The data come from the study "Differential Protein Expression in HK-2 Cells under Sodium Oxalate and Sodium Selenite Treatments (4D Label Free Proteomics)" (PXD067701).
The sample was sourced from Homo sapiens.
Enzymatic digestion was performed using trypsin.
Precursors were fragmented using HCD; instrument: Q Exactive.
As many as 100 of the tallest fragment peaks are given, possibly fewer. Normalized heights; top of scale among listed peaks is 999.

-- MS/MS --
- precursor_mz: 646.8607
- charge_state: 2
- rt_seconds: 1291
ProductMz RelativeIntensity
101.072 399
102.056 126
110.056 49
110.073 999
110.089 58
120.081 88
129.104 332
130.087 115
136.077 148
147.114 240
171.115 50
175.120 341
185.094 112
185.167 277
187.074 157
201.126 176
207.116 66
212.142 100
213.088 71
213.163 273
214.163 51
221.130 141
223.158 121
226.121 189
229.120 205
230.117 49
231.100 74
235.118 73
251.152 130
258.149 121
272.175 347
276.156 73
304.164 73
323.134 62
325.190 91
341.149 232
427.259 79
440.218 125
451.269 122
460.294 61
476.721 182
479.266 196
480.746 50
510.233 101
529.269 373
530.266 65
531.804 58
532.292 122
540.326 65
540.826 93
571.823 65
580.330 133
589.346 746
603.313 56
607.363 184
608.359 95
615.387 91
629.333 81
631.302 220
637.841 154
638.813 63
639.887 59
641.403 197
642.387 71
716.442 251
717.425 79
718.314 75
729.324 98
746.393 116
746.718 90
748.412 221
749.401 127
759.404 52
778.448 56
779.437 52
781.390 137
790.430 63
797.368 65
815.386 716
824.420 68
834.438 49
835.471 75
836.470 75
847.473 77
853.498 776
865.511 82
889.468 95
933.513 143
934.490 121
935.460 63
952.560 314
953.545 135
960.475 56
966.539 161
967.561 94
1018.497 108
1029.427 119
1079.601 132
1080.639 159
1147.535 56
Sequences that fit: {"DPQVHTVLVER": "near certain"}
Chemical formula: C56H93N17O18 | Error: +14.2 ppm | Source protein: Cytoplasmic dynein 1 heavy chain 1 (DYNC1H1, Q14204) | Residues whose order the peaks leave open: V7-V9
What each peak is: [(101.072, "immonium Q"), (102.056, "immonium E"), (110.073, "immonium H"), (175.120, "y1"), (185.094, "a2"), (213.088, "b2"), (304.164, "y2"), (323.134, "b3-H2O"), (325.190, "PQV internal"), (341.149, "b3"), (440.218, "b4"), (451.269, "HTVL internal"), (580.330, "y10-H2O++"), (589.346, "y10++"), (615.387, "y5"), (716.442, "y6"), (836.470, "y7-NH3"), (853.498, "y7"), (952.560, "y8"), (1080.639, "y9")]